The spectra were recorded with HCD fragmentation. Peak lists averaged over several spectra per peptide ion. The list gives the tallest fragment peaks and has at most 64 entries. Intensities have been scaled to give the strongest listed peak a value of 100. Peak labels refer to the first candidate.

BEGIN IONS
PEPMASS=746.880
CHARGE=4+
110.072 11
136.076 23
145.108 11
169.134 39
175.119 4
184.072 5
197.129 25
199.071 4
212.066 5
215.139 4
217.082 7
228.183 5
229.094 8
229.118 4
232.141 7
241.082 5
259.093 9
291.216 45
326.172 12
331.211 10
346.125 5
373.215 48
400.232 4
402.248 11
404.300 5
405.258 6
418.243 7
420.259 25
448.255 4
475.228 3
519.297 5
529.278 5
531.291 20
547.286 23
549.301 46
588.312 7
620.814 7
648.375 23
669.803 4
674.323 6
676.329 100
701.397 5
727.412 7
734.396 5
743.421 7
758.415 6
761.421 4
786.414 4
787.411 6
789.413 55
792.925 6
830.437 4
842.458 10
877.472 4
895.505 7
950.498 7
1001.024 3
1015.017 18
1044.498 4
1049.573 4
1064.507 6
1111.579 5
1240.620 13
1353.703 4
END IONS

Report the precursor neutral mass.
2983.491 Da, which is the difference m/z − 1.00728 multiplied by 4.

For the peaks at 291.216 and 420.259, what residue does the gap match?
Gap: 129.043 | Match: glutamate (E) | Residue mass: 129.043

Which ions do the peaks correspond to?
y1 +K[+144.1021]: 291.216
y2 +E: 420.259
y3 +E: 549.301
y4 +V: 648.375
y5++ +P: 373.215
b1 +[+144.1021]-S: 232.141
b2 +V: 331.211
b3 +S: 418.243
b4 +E: 547.286
b5 +E: 676.329
b6 +I: 789.413
b11++: 758.415
y2-H2O: 402.248
y3-H2O: 531.291
y5-H2O: 727.412
y16-H3PO4++: 1049.573
b3-H2O: 400.232
b4-H2O: 529.278
b12-H3PO4++: 792.925
b13-H3PO4++: 842.458
b15-H3PO4++: 950.498
b16-H3PO4++: 1015.017
a4: 519.297
a6: 761.421
internal-PV-CO: 169.134
internal-PV: 197.129
internal-SE-H2O: 199.071
internal-SE: 217.082
internal-VE: 229.118
internal-EE-H2O: 241.082
internal-EE: 259.093
internal-PVE: 326.172
internal-SEE: 346.125
whole tag: 145.108

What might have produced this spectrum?
  [+144.1021]-SVSEEIPVEEK[+144.1021]S[+79.9663]VSEEIPVEEK[+144.1021] (probable)
  [+144.1021]-SVSEEIPVEEK[+144.1021]SVS[+79.9663]EEIPVEEK[+144.1021] (unlikely)